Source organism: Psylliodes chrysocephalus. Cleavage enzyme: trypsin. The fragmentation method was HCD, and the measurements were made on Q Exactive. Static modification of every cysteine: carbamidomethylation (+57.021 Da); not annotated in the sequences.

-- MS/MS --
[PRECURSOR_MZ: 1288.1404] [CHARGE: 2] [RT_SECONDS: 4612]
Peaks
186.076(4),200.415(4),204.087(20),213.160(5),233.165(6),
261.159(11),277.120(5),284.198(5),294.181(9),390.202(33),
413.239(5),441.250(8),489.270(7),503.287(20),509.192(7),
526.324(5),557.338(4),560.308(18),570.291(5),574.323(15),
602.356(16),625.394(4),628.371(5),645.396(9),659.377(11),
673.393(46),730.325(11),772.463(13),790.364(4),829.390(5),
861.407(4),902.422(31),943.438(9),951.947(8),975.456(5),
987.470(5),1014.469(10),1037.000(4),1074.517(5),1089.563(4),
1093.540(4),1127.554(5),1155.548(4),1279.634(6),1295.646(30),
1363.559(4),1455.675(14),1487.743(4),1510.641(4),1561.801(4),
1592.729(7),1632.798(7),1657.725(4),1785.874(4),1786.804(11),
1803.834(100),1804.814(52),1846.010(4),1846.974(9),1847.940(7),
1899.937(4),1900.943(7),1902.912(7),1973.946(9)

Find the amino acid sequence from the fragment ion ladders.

A neutral mass of 2574.266 Da follows from the precursor at m/z 1288.1404 with charge 2+.

y fragments, read from the C-terminus, starting with one water and one proton (19.018):
y2 294.181: +275.163 = tentatively F + K, order unknown
y3 441.250: +147.069 = F
y4 570.291: +129.041 = E
y5 730.325: +160.034 = C(+57.02)
y6 829.390: +99.065 = V
y7 943.438: +114.048 = N
y8 1014.469: +71.031 = A
y9 1127.554: +113.085 = L/I
y11 1295.646: +168.092 = tentatively A + P, order unknown
y12 1455.675: +160.029 = C(+57.02)
y13 1592.729: +137.054 = H
y15 1803.834: +211.105 = tentatively N + P, order unknown
y16 1902.912: +99.078 = V
y17 1973.946: +71.034 = A
Taking the last y ion from MH+ leaves 601.33 = residues left unassigned

The b ladder begins at 1.007 (a proton) and is read from the N-terminus:
b2 261.159: +260.152 = tentatively F + L/I, order unknown
b3 390.202: +129.043 = E
b4 503.287: +113.085 = L/I
b5 602.356: +99.069 = V
b6 673.393: +71.037 = A
b7 772.463: +99.070 = V

These steps get as far as <260.152>ELVAV<211.105>HC<168.092>LANVCEF<275.163>, leaving the gaps open. L = Leu or Ile.

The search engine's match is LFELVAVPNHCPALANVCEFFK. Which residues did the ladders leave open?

LF weighs 260.152, for the gap of 260.152.
PN weighs 211.096, for the gap of 211.105.
PA weighs 168.090, for the gap of 168.092.
FK weighs 275.163, for the gap of 275.163.
Its calculated mass is 2574.276 Da, and the precursor gives 2574.266.

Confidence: 0.99
Matched peaks: 1803.834 y15, 673.393 b6, 390.202 b3, 902.422 y15^2, 1295.646 y11, 503.287 b4, 602.356 b5, 1455.675 y12, 772.463 b7, 261.159 b2, 1786.804 y15-NH3, 730.325 y5, 1014.469 y8, 645.396 a6, 943.438 y7, 1973.946 y17, 294.181 y2, 951.947 y16^2, 441.250 y3, 1902.912 y16, 1592.729 y13, 509.192 internal-PNHC, 489.270 internal-FELV, 233.165 a2, 1279.634 precursor-NH3^2, 829.390 y6, 987.470 y17^2, 413.239 internal-ELVA, 1127.554 y9, 277.120 internal-FE, 284.198 internal-LVA, 570.291 y4, 213.160 internal-LV, 1561.801 b14, 1037.000 y18^2, 1093.540 y19^2